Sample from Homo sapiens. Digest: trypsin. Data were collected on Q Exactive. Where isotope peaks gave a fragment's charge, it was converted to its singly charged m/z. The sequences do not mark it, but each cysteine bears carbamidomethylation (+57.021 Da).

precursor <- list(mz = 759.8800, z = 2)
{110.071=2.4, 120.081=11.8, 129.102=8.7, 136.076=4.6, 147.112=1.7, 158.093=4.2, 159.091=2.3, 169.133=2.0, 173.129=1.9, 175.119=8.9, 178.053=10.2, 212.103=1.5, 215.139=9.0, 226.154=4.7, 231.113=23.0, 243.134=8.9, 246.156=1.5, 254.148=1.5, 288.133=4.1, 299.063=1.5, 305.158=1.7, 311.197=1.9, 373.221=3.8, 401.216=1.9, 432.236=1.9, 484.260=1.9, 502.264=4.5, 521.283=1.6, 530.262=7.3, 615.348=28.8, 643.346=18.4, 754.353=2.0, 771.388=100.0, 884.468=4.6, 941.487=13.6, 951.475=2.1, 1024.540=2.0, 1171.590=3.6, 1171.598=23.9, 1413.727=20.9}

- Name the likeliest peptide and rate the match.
  GLEFMGLPNQWAR
Confidence in the match: 99%

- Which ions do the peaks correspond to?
  175.119	y1+
246.156	y2+
432.236	y3+
771.388	y6+
884.468	y7+
941.487	y8+
158.093	y1-NH3+
754.353	y6-NH3+
212.103	int. PN
215.139	int. LE-CO
243.134	int. LE
120.081	imm F
159.091	imm W

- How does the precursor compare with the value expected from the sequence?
  The calculated value is m/z 759.8797, and the resulting error is +0.3 ppm.

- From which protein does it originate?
  Neurexin-3 (NRXN3, Q9Y4C0), residues 27 to 39.

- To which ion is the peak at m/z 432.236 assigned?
  The ion y3+ accounts for m/z 432.236: the last 3 residues (WAR), charge 1+.

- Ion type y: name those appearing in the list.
  y1, y2, y3, y6, y7 and y8.